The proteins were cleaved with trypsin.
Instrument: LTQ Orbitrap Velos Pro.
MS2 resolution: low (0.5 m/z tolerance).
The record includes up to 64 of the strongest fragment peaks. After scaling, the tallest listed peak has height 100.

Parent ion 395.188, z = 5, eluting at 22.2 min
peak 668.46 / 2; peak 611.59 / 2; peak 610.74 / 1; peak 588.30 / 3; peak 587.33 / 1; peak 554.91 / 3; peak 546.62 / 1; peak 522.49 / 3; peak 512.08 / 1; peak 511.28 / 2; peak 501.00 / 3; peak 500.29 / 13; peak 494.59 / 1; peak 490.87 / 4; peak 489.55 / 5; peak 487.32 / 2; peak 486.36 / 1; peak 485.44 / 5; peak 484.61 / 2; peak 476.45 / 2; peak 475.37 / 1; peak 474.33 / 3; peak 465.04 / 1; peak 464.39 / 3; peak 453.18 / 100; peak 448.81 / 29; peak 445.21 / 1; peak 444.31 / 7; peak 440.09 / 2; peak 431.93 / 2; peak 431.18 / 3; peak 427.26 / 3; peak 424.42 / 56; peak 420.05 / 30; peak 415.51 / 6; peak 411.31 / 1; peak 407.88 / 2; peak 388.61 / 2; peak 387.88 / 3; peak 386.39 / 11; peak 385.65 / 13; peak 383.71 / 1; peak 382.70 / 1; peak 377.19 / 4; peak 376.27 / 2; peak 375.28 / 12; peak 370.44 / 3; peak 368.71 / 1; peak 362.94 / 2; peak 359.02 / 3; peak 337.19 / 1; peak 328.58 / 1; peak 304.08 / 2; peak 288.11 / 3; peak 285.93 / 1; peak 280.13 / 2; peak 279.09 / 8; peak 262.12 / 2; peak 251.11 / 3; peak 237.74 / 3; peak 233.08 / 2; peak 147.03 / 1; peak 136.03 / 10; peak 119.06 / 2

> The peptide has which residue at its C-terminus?
Arginine, i.e. R.

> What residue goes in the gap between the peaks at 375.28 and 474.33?
gap=99.05; residue=valine (V); residue mass=99.07

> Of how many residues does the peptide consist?
Residue count: 16.

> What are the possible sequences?
YDEREGNSC(cam)HIHVSLR
Confidence: almost certain, 99%
Close rivals: nothing close

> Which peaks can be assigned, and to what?
mz,ion
288.11,y2
375.28,y3
474.33,y4
554.91,y9²⁺
279.09,b2
500.29,b12³⁺
251.11,a2
136.03,Imm-Y
376.27,y3+i
475.37,y4+i